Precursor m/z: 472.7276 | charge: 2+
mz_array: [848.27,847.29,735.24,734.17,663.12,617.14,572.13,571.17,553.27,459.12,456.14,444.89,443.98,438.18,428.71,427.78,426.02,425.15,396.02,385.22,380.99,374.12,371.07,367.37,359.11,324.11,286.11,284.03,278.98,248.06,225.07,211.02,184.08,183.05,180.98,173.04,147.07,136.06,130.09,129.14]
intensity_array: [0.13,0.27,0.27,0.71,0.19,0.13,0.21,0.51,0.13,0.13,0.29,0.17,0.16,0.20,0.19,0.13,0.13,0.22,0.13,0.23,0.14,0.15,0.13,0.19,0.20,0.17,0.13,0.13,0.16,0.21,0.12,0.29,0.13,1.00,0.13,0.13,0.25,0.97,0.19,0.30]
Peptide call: (-nh3)-QVYDAHTK
Reliability: confident, 99%
Modified residues: ammonia loss on the N-terminus | Monoisotopic mass: 943.4399 Da | Intensity explained: 56% | Taxon: Mus musculus | Precursor neutral mass: 943.441 Da | Residues the ladder does not order: Q1-V2
Assigned peaks:
ion	m/z
imm(Y)	136.06
y1	147.07
a2	183.05
b2	211.02
y2	248.06
y5^2	286.11
b3	374.12
y3	385.22
y4-H2O	438.18
y4	456.14
y5	571.17
y5+i	572.13
y6	734.17
y6+i	735.24

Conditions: Organism of origin: Mus musculus. The instrument used was Orbitrap Fusion Lumos. Expect fragment mass errors of up to 0.5 m/z.